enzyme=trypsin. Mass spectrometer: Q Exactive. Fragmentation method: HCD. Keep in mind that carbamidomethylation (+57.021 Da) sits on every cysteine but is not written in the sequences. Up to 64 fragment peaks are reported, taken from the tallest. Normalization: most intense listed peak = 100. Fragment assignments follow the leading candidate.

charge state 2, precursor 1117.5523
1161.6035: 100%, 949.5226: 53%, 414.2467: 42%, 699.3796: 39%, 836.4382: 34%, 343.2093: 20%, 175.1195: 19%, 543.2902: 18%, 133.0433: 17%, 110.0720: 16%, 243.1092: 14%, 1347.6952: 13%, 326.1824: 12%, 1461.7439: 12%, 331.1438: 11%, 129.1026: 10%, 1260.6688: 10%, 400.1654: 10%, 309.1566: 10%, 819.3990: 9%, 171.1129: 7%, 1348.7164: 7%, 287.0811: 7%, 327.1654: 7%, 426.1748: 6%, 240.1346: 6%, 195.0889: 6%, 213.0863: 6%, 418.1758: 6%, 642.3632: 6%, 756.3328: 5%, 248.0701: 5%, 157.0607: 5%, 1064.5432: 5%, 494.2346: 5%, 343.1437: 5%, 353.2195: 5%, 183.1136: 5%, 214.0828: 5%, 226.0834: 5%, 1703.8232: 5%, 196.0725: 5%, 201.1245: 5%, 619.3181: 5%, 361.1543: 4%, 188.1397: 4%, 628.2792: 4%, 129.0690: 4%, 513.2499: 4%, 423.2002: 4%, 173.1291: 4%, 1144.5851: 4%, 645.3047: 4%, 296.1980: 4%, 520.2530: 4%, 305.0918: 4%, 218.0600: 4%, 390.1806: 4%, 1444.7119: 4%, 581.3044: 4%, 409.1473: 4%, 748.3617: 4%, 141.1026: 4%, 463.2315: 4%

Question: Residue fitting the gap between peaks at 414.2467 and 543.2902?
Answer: The spacing comes out at 129.0435. That corresponds to glutamate (E), residue mass 129.0426.

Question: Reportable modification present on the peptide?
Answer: No, nothing to report.

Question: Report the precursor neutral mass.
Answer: By the relation M = (m/z − 1.00728) × 2, M is 2233.090 Da.

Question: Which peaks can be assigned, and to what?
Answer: 175.1195 y1 +R | 343.2093 y3 +PA | 414.2467 y4 +A | 543.2902 y5 +E | 642.3632 y6 +V | 699.3796 y7 +G | 836.4382 y8 +H | 949.5226 y9 +I | 1064.5432 y10 +D | 1161.6035 y11 +P | 581.3044 y11^2+ | 1260.6688 y12 +V | 1347.6952 y13 +S | 1461.7439 y14 +N | 171.1129 b2 +LG | 331.1438 b3 +C | 418.1758 b4 +S | 645.3047 b6 +LN | 326.1824 y3-NH3 | 1144.5851 y11-NH3 | 1444.7119 y14-NH3 | 400.1654 b4-H2O | 513.2499 b5-H2O | 628.2792 b6-NH3 | 756.3328 b7-NH3 | 390.1806 a4 | 173.1291 internal SL-CO | 183.1136 internal SL-H2O | 195.0889 internal HG | 201.1245 internal SL | 213.0863 internal PD | 218.0600 internal GC | 240.1346 internal APA | 243.1092 internal NQ | 248.0701 internal CS | 287.0811 internal GCS-H2O | 305.0918 internal GCS | 343.1437 internal CSL-H2O | 361.1543 internal CSL | 423.2002 internal DIHG | 463.2315 internal PDIH | 520.2530 internal PDIHG | 619.3181 internal PDIHGV | 110.0720 imm H | 133.0433 imm C(cam)

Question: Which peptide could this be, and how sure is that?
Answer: LGCSLNQNSVPDIHGVEAPAR
Confidence: 99%
Alternatives: n/a

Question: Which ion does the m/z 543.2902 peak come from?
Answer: m/z 543.2902 is assigned as y5, that is, the last 5 residues (EAPAR), charge 1+.

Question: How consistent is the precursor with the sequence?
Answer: Expected m/z 1117.5528; deviation -0.4 ppm.

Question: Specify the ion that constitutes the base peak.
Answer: The peak at m/z 1161.6035 is y11: the last 11 residues (PDIHGVEAPAR), charge 1+.